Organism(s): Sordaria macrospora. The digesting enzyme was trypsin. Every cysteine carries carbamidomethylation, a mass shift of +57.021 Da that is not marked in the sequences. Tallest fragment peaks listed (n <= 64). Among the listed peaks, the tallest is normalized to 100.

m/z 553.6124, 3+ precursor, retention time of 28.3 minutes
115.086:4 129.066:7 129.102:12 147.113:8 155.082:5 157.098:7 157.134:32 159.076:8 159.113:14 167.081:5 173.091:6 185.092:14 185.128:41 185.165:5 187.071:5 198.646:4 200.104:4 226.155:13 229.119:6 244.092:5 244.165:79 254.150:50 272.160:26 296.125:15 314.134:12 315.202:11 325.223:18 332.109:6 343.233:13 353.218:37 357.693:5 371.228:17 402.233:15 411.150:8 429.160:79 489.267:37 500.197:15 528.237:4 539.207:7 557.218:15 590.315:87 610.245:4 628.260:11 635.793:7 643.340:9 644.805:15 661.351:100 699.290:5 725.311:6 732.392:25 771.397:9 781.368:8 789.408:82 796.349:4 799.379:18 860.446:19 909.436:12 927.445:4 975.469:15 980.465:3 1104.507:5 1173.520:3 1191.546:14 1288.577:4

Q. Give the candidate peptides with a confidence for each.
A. LASVPSEDAGAATSSAPK (0.99)

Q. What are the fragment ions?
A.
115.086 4 n/a
129.066 7 AG internal
129.102 12 y1-H2O+
147.113 8 y1+
155.082 5 AT-H2O internal
157.098 7 PS-CO internal
157.134 32 a2+
159.076 8 AS internal
159.113 14 n/a
167.081 5 PS-H2O internal
173.091 6 AT internal
185.092 14 PS internal
185.128 41 b2+
185.165 5 n/a
187.071 5 DA internal
198.646 4 n/a
200.104 4 AGA internal
226.155 13 y2-H2O+
229.119 6 n/a
244.092 5 DAG internal
244.165 79 y2+
254.150 50 b3-H2O+
272.160 26 b3+
296.125 15 PSE-H2O internal
314.134 12 PSE internal
315.202 11 y3+
325.223 18 n/a
332.109 6 SED internal
343.233 13 a4+
353.218 37 b4-H2O+
357.693 5 y8-H2O++
371.228 17 b4+
402.233 15 y4+
411.150 8 n/a
429.160 79 PSED internal
489.267 37 y5+
500.197 15 PSEDA internal
528.237 4 n/a
539.207 7 n/a
557.218 15 PSEDAG internal
590.315 87 y6+
610.245 4 n/a
628.260 11 n/a
635.793 7 y14-H2O++
643.340 9 y7-H2O+
644.805 15 y14++
661.351 100 y7+
699.290 5 n/a
725.311 6 n/a
732.392 25 y8+
771.397 9 y9-H2O+
781.368 8 b8-H2O+
789.408 82 y9+
796.349 4 n/a
799.379 18 b8+
860.446 19 y10+
909.436 12 b10-H2O+
927.445 4 b10+
975.469 15 y11+
980.465 3 b11-H2O+
1104.507 5 y12+
1173.520 3 n/a
1191.546 14 y13+
1288.577 4 n/a